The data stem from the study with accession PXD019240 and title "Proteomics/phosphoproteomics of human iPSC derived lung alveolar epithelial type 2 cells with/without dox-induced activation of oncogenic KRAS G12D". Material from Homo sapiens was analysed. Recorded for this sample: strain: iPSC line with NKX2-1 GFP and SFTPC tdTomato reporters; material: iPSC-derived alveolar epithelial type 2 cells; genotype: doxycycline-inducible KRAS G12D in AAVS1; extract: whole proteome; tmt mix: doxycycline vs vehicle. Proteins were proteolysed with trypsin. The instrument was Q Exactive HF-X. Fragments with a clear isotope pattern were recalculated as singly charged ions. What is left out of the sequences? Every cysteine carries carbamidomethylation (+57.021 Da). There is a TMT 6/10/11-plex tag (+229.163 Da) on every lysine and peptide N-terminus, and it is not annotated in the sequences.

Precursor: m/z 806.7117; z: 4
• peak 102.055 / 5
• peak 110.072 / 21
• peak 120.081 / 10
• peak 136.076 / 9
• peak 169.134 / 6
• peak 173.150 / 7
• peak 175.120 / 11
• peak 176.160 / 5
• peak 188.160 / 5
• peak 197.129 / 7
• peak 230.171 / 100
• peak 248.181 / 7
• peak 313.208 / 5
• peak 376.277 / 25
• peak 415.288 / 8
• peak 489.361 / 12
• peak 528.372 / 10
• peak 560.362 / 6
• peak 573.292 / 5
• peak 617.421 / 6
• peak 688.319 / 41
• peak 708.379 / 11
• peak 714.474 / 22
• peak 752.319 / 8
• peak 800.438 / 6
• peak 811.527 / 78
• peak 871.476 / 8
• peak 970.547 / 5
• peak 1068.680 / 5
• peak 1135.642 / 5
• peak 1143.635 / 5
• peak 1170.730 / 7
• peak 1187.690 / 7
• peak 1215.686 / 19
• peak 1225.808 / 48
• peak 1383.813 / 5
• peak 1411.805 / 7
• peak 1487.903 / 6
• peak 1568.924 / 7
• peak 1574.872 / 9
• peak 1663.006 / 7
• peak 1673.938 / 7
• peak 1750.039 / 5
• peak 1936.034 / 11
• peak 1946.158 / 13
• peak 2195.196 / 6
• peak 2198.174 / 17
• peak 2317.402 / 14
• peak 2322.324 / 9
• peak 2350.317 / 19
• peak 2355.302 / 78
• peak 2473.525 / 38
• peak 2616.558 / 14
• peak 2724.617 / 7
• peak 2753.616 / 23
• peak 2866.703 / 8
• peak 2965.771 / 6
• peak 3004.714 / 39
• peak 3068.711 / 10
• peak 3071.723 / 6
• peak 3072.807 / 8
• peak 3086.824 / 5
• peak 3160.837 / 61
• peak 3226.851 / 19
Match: M(ox)MENGIKPVYVFDGKPPQLK
ID confidence: 75%
Could also be: MM(ox)ENGIKPVYVFDGKPPQLK (20%)
From protein: Flap endonuclease 1 (FEN1, P39748)
Organism: Homo sapiens
Matched peaks (first sequence): 230.171 whole tag, 811.527 y(5), 1225.808 y(7), 2473.525 y(16), 376.277 y(1), 714.474 y(4), 1946.158 y(13), 489.361 y(2), 120.081 F immonium, 528.372 internal-GIK, 136.076 Y immonium, 1487.903 y(9), 617.421 y(3), 573.292 b(3)-CH4SO, 1750.039 y(11), 102.055 E immonium